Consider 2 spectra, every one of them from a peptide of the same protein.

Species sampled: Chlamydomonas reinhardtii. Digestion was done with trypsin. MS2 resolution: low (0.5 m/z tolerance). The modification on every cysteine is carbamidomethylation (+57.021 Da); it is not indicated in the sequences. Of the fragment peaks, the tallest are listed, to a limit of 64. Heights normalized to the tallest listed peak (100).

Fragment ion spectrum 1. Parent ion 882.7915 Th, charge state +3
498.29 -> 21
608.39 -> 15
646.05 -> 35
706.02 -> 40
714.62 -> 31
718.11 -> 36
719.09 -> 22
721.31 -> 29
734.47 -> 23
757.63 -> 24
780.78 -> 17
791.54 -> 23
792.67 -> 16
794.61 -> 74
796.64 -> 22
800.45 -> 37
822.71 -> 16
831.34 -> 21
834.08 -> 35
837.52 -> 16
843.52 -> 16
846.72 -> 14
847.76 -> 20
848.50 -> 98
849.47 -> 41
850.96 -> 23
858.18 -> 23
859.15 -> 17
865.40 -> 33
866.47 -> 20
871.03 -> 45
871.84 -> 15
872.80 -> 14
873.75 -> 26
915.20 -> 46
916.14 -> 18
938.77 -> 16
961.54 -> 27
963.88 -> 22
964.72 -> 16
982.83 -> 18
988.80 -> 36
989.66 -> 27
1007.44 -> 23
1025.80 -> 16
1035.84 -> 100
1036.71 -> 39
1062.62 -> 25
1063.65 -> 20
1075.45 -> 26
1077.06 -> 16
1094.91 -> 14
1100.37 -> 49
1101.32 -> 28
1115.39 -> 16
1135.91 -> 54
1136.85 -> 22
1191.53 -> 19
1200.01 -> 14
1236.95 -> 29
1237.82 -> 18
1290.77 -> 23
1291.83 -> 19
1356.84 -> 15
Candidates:
- FTQAEGSHQLLISTATLGGHVSVHR (firm, 99%)
Interpreted peaks: 498.29 (y4), 718.11 (y14²⁺), 721.31 (b7), 734.47 (y6), 757.63 (b14²⁺ or y22³⁺), 791.54 (y7), 800.45 (y23³⁺), 831.34 (y16²⁺ or y8-NH3), 834.08 (y24³⁺), 843.52 (b16²⁺), 848.50 (y8), 849.47 (y8+i), 961.54 (y9), 963.88 (y18²⁺), 1007.44 (y19²⁺), 1025.80 (b20²⁺), 1035.84 (y20²⁺), 1062.62 (y10), 1063.65 (y10+i), 1075.45 (b21²⁺), 1100.37 (y21²⁺), 1135.91 (y22²⁺), 1200.01 (y23²⁺), 1236.95 (b24²⁺)

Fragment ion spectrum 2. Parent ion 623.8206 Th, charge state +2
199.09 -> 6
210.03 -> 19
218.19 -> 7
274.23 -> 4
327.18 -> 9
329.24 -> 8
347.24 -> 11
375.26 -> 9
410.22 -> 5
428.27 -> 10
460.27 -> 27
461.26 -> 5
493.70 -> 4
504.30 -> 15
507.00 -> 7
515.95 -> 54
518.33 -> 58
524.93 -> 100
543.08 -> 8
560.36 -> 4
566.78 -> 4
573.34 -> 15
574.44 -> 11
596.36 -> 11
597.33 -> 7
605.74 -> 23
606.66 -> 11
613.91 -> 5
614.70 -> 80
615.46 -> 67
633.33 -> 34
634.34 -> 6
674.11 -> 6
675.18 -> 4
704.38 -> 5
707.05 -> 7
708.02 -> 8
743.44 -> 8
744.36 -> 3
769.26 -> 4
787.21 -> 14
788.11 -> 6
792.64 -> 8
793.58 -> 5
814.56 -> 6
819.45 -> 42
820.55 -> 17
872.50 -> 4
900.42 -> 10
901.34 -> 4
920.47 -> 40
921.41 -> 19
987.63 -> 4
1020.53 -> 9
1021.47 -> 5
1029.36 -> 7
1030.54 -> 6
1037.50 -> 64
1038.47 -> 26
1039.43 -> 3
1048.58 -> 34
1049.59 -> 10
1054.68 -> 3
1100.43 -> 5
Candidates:
- VVQTWEETVR (firm, 99%)
Interpreted peaks: 199.09 (b2), 274.23 (y2), 327.18 (b3), 375.26 (y3), 428.27 (b4), 504.30 (y4), 515.95 (y8-H2O²⁺), 524.93 (y8²⁺), 596.36 (b5-H2O), 614.70 (prec-H2O²⁺), 633.33 (y5), 634.34 (y5+i), 743.44 (b6), 744.36 (b6+i), 819.45 (y6), 820.55 (y6+i), 872.50 (b7), 920.47 (y7), 921.41 (y7+i), 1048.58 (y8), 1049.59 (y8+i), 1054.68 (b9-H2O)

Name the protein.
Uncharacterized protein (CHLRE_17g718650v5, A0A2K3CQ53).

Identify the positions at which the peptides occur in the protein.
FTQAEGSHQLLISTATLGGHVSVHR (124-148), VVQTWEETVR (163-172).

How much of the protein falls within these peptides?
Sequence coverage: 35/462 residues, 8%.